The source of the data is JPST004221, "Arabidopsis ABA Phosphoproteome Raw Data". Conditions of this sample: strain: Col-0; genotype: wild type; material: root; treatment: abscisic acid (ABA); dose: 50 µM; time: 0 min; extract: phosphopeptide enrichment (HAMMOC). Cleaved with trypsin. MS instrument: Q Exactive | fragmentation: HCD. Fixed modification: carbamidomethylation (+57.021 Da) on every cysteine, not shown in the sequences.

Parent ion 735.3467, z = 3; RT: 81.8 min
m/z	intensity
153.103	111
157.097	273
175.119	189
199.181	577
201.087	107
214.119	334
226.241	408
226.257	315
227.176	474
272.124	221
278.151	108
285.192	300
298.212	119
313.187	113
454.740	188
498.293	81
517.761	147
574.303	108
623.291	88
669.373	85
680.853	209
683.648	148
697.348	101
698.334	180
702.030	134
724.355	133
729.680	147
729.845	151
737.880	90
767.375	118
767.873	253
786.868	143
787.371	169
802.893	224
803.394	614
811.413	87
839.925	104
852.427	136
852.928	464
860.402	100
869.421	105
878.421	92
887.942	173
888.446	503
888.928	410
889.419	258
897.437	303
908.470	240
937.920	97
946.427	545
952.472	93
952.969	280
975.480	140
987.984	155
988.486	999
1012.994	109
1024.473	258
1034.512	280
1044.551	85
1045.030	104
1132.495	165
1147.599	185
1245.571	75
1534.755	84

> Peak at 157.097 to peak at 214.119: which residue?
Gap 57.022: glycine (G), residue mass 57.021.

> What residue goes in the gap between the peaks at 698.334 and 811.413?
The gap comes to 113.079. The residue that fits is leucine or isoleucine (L/I), residue mass 113.084.

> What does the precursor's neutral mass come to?
Result 2203.018 Da; calc: (m/z − 1.00728) × 3.

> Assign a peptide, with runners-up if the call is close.
  GVGVDGFNGGVIGS(+79.97)PINQGSHR - almost certain

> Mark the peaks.
946.427 y(18)++
214.119 b(3)+
897.437 y(18)-H3PO4++
285.192 a(4)+
1034.512 y(10)-H3PO4+
157.097 b(2)+
1024.473 y(20)++
908.470 y(8)+
272.124 internal-GVD
680.853 y(14)-H3PO4++
175.119 y(1)+
454.740 y(8)++
1147.599 y(11)-H3PO4+
698.334 y(6)+
787.371 y(15)++ 13C
1132.495 y(10)+
729.845 y(14)++
517.761 y(10)-H3PO4++
786.868 y(15)++
975.480 y(20)-H3PO4++
313.187 b(4)+
574.303 y(11)-H3PO4++
839.925 y(17)-H3PO4++
937.920 y(18)-NH3++
737.880 y(15)-H3PO4++
623.291 y(11)++
811.413 y(7)+
1245.571 y(11)+

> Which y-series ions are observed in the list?
y1, y6, y7, y8, y10, y11, y14, y15, y18 and y20.

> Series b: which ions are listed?
b2, b3 and b4.